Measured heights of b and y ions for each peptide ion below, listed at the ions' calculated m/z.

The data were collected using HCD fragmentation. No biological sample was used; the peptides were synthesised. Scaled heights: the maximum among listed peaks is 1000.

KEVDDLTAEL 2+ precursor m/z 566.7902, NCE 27
BEGIN PEAKS
(1001.479;803) (b(9))
(872.436;1000) (b(8))
(801.399;506) (b(7))
(700.351;295) (b(6))
(587.267;103) (b(5))
(546.313;8) (y(5))
(501.243;54) (b(9)++)
(472.240;60) (b(4))
(436.722;28) (b(8)++)
(433.229;36) (y(4))
(401.203;89) (b(7)++)
(357.213;56) (b(3))
(350.679;9) (b(6)++)
(332.182;76) (y(3))
(261.145;186) (y(2))
(258.145;17) (b(2))
(132.102;565) (y(1))
END PEAKS

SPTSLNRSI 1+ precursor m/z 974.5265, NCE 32
BEGIN PEAKS
(843.432;437) (b(8))
(756.400;1000) (b(7))
(689.394;347) (y(6))
(486.256;323) (b(5))
(375.235;252) (y(3))
(286.140;323) (b(3))
END PEAKS

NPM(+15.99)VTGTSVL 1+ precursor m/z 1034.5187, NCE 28
BEGIN PEAKS
(920.476;372) (y(9))
(903.424;266) (b(9))
(804.356;282) (b(8))
(717.324;605) (b(7))
(676.388;88) (y(7))
(616.276;230) (b(6))
(577.319;175) (y(6))
(559.254;562) (b(5))
(458.207;1000) (b(4))
(359.138;771) (b(3))
(212.103;226) (b(2))
END PEAKS

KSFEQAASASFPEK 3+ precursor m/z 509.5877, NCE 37
BEGIN PEAKS
(920.447;6) (b(9))
(907.452;19) (y(9))
(849.410;8) (b(8))
(836.415;76) (y(8))
(765.378;297) (y(7))
(762.378;40) (b(7))
(691.341;245) (b(6))
(678.346;154) (y(6))
(656.314;19) (y(12)++)
(620.304;203) (b(5))
(607.309;217) (y(5))
(520.277;141) (y(4))
(518.259;10) (y(10)++)
(492.245;142) (b(4))
(373.208;1000) (y(3))
(363.203;42) (b(3))
(346.174;22) (b(6)++)
(310.656;67) (b(5)++)
(276.155;81) (y(2))
(246.626;5) (b(4)++)
(216.134;24) (b(2))
(187.108;9) (y(3)++)
(147.113;156) (y(1))
END PEAKS

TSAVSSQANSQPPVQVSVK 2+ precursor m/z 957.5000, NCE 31
BEGIN PEAKS
(1555.807;49) (y(15))
(1468.775;33) (y(14))
(1381.743;29) (y(13))
(1253.685;91) (y(12))
(1182.648;115) (y(11))
(1068.605;76) (y(10))
(1061.486;14) (b(11))
(981.573;32) (y(9))
(933.427;28) (b(10))
(853.514;1000) (y(8))
(846.395;14) (b(9))
(756.461;84) (y(7))
(732.352;38) (b(8))
(661.315;21) (b(7))
(659.409;13) (y(6))
(560.340;87) (y(5))
(533.257;24) (b(6))
(446.225;29) (b(5))
(432.282;84) (y(4))
(359.193;59) (b(4))
(333.213;136) (y(3))
(260.124;156) (b(3))
(246.181;21) (y(2))
(189.087;27) (b(2))
(147.113;41) (y(1))
END PEAKS

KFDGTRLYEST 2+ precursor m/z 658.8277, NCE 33
BEGIN PEAKS
(1197.590;9) (b(10))
(1188.553;468) (y(10))
(1110.558;133) (b(9))
(1041.485;1000) (y(9))
(981.515;81) (b(8))
(926.458;786) (y(8))
(869.436;54) (y(7))
(768.389;56) (y(6))
(705.368;67) (b(6))
(612.288;11) (y(5))
(599.299;291) (b(10)++)
(555.783;371) (b(9)++)
(549.267;14) (b(5))
(499.203;24) (y(4))
(491.261;149) (b(8)++)
(448.219;16) (b(4))
(409.730;38) (b(7)++)
(391.198;285) (b(3))
(353.188;60) (b(6)++)
(336.140;44) (y(3))
(276.171;350) (b(2))
(207.098;500) (y(2))
(120.066;493) (y(1))
END PEAKS

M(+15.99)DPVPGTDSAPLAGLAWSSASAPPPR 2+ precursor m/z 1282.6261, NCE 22
BEGIN PEAKS
(1577.844;197) (y(16))
(1509.725;65) (b(16))
(1296.670;86) (y(13))
(1268.583;67) (b(13))
(1209.108;44) (y(25)++)
(1151.595;333) (y(24)++)
(1126.564;76) (y(11))
(1084.462;34) (b(11))
(1055.527;45) (y(10))
(1053.534;1000) (y(22)++)
(987.409;133) (b(10))
(869.448;63) (y(9))
(829.340;43) (b(8))
(782.416;49) (y(8))
(714.313;39) (b(7))
(537.314;36) (y(5))
(466.277;374) (y(4))
(459.191;187) (b(4))
(369.224;35) (y(3))
(360.122;44) (b(3))
(175.119;34) (y(1))
END PEAKS

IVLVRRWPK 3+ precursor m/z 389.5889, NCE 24
BEGIN PEAKS
(527.338;998) (y(8)++)
(510.827;4) (b(8)++)
(477.803;1000) (y(7)++)
(430.245;3) (y(3))
(421.261;29) (y(6)++)
(369.261;3) (b(6)++)
(244.166;3) (y(2))
(213.160;59) (b(2))
(147.113;6) (y(1))
END PEAKS

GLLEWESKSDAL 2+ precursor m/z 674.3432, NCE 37
BEGIN PEAKS
(1216.584;21) (b(11))
(1177.573;49) (y(10))
(1145.547;98) (b(10))
(1064.490;177) (y(9))
(1030.520;42) (b(9))
(935.447;601) (y(8))
(815.393;33) (b(7))
(749.368;580) (y(7))
(728.361;61) (b(6))
(620.325;991) (y(6))
(599.319;108) (b(5))
(573.277;19) (b(10)++)
(533.293;523) (y(5))
(468.227;41) (y(8)++)
(413.239;213) (b(4))
(405.198;48) (y(4))
(284.197;751) (b(3))
(203.139;291) (y(2))
(171.113;1000) (b(2))
(132.102;518) (y(1))
END PEAKS

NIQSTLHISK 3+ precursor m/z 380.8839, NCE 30
BEGIN PEAKS
(785.452;234) (y(7))
(698.420;227) (y(6))
(597.372;289) (y(5))
(484.288;606) (y(4))
(457.259;33) (y(8)++)
(393.229;294) (y(7)++)
(356.193;40) (b(3))
(349.713;208) (y(6)++)
(347.229;484) (y(3))
(299.190;76) (y(5)++)
(242.648;138) (y(4)++)
(234.145;1000) (y(2))
(228.134;148) (b(2))
(147.113;720) (y(1))
END PEAKS

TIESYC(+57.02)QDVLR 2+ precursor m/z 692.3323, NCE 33
BEGIN PEAKS
(1282.610;6) (y(10))
(1169.526;1000) (y(9))
(1040.483;618) (y(8))
(953.451;280) (y(7))
(790.388;454) (y(6))
(630.357;195) (y(5))
(520.745;6) (y(8)++)
(502.298;114) (y(4))
(477.229;38) (y(7)++)
(431.214;26) (b(4))
(395.697;41) (y(6)++)
(387.271;191) (y(3))
(344.182;85) (b(3))
(288.203;107) (y(2))
(215.139;531) (b(2))
(175.119;160) (y(1))
END PEAKS

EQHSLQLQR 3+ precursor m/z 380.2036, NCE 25
BEGIN PEAKS
(836.426;2) (b(7))
(744.436;16) (y(6))
(723.342;29) (b(6))
(657.404;11) (y(5))
(544.320;273) (y(4))
(505.281;2) (y(8)++)
(482.199;65) (b(4))
(441.251;39) (y(7)++)
(418.717;1) (b(7)++)
(416.262;1000) (y(3))
(395.167;46) (b(3))
(362.175;15) (b(6)++)
(329.206;3) (y(5)++)
(303.178;665) (y(2))
(272.664;13) (y(4)++)
(258.108;3) (b(2))
(241.603;6) (b(4)++)
(208.634;51) (y(3)++)
(175.119;211) (y(1))
(152.092;8) (y(2)++)
END PEAKS